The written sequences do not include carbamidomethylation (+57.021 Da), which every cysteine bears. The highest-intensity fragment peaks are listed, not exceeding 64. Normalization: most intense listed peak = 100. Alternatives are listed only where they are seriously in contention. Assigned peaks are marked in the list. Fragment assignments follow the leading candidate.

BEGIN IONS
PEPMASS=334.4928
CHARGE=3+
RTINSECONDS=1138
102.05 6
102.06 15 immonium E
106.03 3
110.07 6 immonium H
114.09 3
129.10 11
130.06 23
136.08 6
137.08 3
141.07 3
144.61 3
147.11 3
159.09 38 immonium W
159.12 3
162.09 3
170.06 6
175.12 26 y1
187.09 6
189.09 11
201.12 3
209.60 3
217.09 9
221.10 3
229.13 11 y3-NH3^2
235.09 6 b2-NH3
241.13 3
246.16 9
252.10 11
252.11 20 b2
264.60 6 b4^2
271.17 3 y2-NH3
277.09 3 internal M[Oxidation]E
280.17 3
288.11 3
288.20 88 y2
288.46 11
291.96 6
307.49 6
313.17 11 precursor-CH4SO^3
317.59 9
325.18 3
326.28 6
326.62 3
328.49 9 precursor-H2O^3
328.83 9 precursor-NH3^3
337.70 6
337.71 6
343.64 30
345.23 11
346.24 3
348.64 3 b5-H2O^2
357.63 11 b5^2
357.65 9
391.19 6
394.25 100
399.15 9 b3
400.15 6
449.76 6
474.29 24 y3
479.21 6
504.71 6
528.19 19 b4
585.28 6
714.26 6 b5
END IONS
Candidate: NHM[Oxidation]EWIR
Assignment confidence: 99%
Elemental formula: C43H64N14O12S
Intensity explained: 45%
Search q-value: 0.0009
Precursor neutral mass: 1000.457 Da
Order not fixed by the main ion series: N1-H2

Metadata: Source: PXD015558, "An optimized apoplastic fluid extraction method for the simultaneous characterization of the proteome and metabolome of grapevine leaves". In terms of species, the sample is from Vitis vinifera. Apoplastic fluid from vacuum-infiltrated leaves; proteins precipitated with ammonium acetate in methanol, separated by 1D gel into two fractions, in-gel trypsin digestion; nanoLC425 Eksigent coupled to a TripleTOF 6600, search against NCBI Vitis vinifera. Recorded for this sample: material: leaf apoplastic fluid; extract: apoplastic proteins, methanol/ammonium acetate precipitated, in-gel trypsin digest. The protease used was trypsin. Recorded on TripleTOF 6600.